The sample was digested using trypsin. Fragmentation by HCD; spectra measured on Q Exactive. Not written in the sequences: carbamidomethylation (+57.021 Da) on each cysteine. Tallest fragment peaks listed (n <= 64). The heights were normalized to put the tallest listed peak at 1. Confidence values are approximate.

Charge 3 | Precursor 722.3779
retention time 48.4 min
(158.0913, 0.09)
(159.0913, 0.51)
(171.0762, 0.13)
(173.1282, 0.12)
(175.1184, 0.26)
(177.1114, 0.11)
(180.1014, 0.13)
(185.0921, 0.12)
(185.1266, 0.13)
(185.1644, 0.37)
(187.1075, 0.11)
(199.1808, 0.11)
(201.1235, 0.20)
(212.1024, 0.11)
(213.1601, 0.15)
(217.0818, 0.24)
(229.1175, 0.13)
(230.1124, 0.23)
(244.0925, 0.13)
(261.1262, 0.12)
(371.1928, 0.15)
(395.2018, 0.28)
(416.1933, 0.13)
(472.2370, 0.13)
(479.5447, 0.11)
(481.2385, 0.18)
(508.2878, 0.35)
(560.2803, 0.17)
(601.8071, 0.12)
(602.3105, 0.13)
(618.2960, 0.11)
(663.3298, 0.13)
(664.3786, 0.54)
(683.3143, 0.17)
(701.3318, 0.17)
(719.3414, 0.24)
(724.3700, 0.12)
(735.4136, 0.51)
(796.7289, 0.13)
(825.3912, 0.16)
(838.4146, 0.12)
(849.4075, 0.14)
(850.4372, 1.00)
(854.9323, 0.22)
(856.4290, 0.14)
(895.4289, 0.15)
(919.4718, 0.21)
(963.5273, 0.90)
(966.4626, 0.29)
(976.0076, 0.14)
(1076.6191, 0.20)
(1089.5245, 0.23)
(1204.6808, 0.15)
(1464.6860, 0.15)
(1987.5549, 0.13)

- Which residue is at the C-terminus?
  R (arginine).

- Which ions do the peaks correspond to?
  158.0913 [y1-NH3], 175.1184 [y1], 185.1644 [internal VL-CO], 201.1235 [internal LD-CO], 212.1024 [internal TQ-H2O], 213.1601 [internal VL], 229.1175 [internal LD], 230.1124 [internal TQ], 244.0925 [internal DAG], 261.1262 [b2], 371.1928 [internal IEQ], 395.2018 [y3], 472.2370 [internal TIEQ], 508.2878 [y4], 618.2960 [b6], 664.3786 [y6], 701.3318 [b7-H2O], 719.3414 [b7], 735.4136 [y7], 850.4372 [y8], 963.5273 [y9], 1076.6191 [y10], 1089.5245 [b10], 1204.6808 [y11]

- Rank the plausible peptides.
  LM(ox)TQAGTIEQILDAGVLGYR (prob. 99%)

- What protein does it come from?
  Probable LRR receptor-like serine/threonine-protein kinase At4g20940 isoform X1 (LOC104247322, A0A1U7YQU7, Nicotiana sylvestris), residues 931 to 950 (other genes whose proteins hold it: 4).

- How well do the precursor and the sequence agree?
  Computed m/z 722.3805, giving -3.7 ppm error.

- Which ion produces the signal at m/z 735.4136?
  The ion observed at m/z 735.4136 is y7. It represents the last 7 residues (AGVLGYR), charge 1+.